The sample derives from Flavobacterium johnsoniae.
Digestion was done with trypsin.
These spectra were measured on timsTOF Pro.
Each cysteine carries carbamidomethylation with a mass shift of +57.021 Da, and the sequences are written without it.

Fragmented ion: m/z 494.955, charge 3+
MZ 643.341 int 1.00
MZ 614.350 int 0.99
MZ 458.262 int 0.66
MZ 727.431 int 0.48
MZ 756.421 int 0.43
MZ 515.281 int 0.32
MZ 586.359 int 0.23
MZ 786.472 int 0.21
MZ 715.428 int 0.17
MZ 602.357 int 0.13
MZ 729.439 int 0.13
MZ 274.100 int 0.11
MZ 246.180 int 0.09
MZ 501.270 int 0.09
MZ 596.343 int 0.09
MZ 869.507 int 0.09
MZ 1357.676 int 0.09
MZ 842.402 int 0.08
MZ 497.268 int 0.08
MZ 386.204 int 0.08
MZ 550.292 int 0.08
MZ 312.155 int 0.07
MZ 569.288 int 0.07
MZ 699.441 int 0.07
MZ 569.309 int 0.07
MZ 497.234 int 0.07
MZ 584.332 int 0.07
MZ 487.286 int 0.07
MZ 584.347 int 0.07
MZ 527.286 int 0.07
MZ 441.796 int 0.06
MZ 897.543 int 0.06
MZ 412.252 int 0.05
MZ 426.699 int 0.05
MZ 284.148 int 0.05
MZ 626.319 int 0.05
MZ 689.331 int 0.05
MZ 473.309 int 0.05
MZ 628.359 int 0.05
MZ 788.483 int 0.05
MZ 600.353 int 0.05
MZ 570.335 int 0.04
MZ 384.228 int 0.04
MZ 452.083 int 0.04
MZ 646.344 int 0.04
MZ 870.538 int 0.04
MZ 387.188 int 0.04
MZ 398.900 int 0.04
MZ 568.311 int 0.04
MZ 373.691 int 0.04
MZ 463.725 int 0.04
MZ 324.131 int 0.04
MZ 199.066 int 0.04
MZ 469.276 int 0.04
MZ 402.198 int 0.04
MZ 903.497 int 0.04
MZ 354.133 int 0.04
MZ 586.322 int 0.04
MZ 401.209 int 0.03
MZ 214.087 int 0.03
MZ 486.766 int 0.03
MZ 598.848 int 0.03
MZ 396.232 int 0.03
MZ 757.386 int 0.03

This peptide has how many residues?
It contains 14 residues.

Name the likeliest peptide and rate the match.
  KGSEIVLIGQPDVK - 0.99

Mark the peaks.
{"y2": 246.18, "y4": 458.26, "y5": 586.32, "y6": 643.34, "y7": 756.42, "y8": 869.51, "b4": 402.20, "b5": 515.28, "b6": 614.35, "b7": 727.43, "b9": 897.54, "y5-H2O": 568.31, "y5-NH3": 569.29, "y6-NH3": 626.32, "b5-H2O": 497.27, "b6-H2O": 596.34, "b8-NH3²⁺": 412.25, "a5": 487.29, "a6": 586.36, "a7": 699.44, "internal PDV": 312.16, "internal GSEI": 387.19}

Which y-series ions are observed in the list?
y2, y4, y5, y6, y7 and y8.

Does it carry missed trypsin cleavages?
1, namely after K1.

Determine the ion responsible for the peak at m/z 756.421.
m/z 756.421 represents y7, namely the last 7 residues (IGQPDVK), charge 1+.

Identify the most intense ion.
m/z 643.341 is due to y6, that is, the last 6 residues (GQPDVK), charge 1+.